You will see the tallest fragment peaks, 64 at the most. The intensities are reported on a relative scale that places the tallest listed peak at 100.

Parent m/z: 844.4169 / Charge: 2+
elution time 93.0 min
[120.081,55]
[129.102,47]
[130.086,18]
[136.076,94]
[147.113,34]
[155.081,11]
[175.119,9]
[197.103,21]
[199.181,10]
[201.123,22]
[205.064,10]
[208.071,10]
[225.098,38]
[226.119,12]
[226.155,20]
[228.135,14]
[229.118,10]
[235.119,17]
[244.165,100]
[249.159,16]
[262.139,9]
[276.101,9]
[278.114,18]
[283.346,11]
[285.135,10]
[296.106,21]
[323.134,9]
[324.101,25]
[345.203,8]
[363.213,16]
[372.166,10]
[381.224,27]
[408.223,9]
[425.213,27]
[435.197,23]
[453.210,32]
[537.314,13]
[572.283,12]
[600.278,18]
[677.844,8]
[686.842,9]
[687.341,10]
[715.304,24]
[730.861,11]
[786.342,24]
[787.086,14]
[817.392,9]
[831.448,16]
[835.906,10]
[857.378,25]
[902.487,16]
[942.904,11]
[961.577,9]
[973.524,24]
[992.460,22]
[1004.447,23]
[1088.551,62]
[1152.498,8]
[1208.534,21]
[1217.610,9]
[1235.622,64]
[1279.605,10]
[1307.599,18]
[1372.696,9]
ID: DISHFDAAFFGVHPK
P(correct): 99%
Runners-up: -
Modifications: none | Chemical formula: C80H110N20O21 | Calculated mass: 1686.8154 Da | Backbone bonds with an ion: 13 of 14 | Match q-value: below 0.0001 | Precursor neutral mass: 1686.819 Da | Order taken from the database: D1-I2
Assignments:
[120.081,55] imm. F
[129.102,47] y1-H2O
[130.086,18] y1-NH3
[136.076,94] n/a
[147.113,34] y1
[155.081,11] n/a
[175.119,9] n/a
[197.103,21] SH-CO internal
[199.181,10] n/a
[201.123,22] a2
[205.064,10] n/a
[208.071,10] n/a
[225.098,38] SH internal
[226.119,12] n/a
[226.155,20] y2-H2O
[228.135,14] n/a
[229.118,10] b2
[235.119,17] HP internal
[244.165,100] y2
[249.159,16] n/a
[262.139,9] n/a
[276.101,9] n/a
[278.114,18] n/a
[283.346,11] n/a
[285.135,10] HF internal
[296.106,21] n/a
[323.134,9] n/a
[324.101,25] n/a
[345.203,8] n/a
[363.213,16] y3-H2O
[372.166,10] SHF internal
[381.224,27] y3
[408.223,9] n/a
[425.213,27] a4
[435.197,23] b4-H2O
[453.210,32] b4
[537.314,13] y5
[572.283,12] a5
[600.278,18] b5
[677.844,8] y12-H2O 2+
[686.842,9] y12 2+
[687.341,10] y12 2+ isotope
[715.304,24] b6
[730.861,11] n/a
[786.342,24] b7
[787.086,14] n/a
[817.392,9] n/a
[831.448,16] y7
[835.906,10] parent-NH3 2+
[857.378,25] b8
[902.487,16] y8
[942.904,11] n/a
[961.577,9] n/a
[973.524,24] y9
[992.460,22] n/a
[1004.447,23] b9
[1088.551,62] y10
[1152.498,8] n/a
[1208.534,21] b11
[1217.610,9] y11-H2O
[1235.622,64] y11
[1279.605,10] a12
[1307.599,18] b12
[1372.696,9] n/a

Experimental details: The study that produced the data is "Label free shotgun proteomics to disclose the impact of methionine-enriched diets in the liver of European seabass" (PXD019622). Origin (species): Dicentrarchus labrax. Sample conditions: material: liver; time: 85 days of feeding. The proteins had been digested by trypsin. Spectrometer: Q Exactive.